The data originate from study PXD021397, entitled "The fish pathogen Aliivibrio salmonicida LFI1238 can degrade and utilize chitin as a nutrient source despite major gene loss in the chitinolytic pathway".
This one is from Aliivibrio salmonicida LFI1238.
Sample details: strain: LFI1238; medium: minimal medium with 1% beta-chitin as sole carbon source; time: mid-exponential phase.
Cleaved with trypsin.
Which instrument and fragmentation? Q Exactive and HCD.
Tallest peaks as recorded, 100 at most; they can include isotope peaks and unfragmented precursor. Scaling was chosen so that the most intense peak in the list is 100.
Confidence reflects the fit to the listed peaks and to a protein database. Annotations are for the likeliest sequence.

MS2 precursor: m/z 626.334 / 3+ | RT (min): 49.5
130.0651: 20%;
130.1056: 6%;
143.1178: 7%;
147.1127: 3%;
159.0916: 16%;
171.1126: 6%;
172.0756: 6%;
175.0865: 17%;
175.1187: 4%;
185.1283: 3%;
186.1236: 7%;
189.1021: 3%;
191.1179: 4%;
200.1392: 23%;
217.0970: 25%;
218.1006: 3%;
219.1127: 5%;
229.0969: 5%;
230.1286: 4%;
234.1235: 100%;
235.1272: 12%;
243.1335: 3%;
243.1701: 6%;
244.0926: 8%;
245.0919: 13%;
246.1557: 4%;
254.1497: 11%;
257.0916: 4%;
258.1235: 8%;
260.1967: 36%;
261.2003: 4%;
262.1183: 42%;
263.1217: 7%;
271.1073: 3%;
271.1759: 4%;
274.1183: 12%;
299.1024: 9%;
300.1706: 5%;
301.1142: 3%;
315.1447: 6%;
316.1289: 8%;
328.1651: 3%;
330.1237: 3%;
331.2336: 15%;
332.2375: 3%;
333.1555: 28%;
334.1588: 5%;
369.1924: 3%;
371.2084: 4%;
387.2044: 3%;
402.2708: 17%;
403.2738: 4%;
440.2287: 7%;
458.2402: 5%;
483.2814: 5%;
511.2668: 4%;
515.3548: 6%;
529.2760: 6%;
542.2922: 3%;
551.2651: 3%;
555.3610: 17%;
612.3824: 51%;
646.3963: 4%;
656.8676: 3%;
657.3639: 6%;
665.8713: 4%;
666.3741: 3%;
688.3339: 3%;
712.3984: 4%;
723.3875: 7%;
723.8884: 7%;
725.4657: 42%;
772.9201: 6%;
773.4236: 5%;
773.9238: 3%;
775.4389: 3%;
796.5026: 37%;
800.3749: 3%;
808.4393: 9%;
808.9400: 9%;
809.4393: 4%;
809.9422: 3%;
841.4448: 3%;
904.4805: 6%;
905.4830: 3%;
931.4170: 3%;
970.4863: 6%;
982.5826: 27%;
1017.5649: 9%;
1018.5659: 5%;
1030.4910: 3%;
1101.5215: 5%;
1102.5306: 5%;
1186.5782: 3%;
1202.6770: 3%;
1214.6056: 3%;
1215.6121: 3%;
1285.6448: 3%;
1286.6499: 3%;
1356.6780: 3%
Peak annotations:
234.1235 → a2
235.1272 → a2 M+1
243.1701 → y2-NH3
245.0919 → b2-NH3
260.1967 → y2
261.2003 → y2 M+1
262.1183 → b2
263.1217 → b2 M+1
271.1759 → internal AAK
301.1142 → internal DQG
315.1447 → b3-H2O
316.1289 → b3-NH3
331.2336 → y3
332.2375 → y3 M+1
333.1555 → b3
334.1588 → b3 M+1
387.2044 → internal MIAA
402.2708 → y4
403.2738 → y4 M+1
515.3548 → y5
646.3963 → y6
656.8676 → y12-H2O²⁺
657.3639 → y12-NH3²⁺
665.8713 → y12²⁺
666.3741 → y12²⁺ M+1
723.3875 → y13²⁺
723.8884 → y13²⁺ M+1
772.9201 → y14²⁺
773.4236 → y14²⁺ M+1
773.9238 → y14²⁺ M+2
775.4389 → y7
808.4393 → y15²⁺
808.9400 → y15²⁺ M+1
809.4393 → y15²⁺ M+2
809.9422 → y15²⁺ M+3
904.4805 → y8
905.4830 → y8 M+1
1017.5649 → y9
1018.5659 → y9 M+1
1202.6770 → y11
Suggested sequence: NFAVDQGKLEEMIAAKL
Confidence: confident, 99%
Modifications: none | Calculated mass: 1875.9764 Da | Protein: Transaldolase (tal, B6ERE2) | Observed mass: 1875.980 Da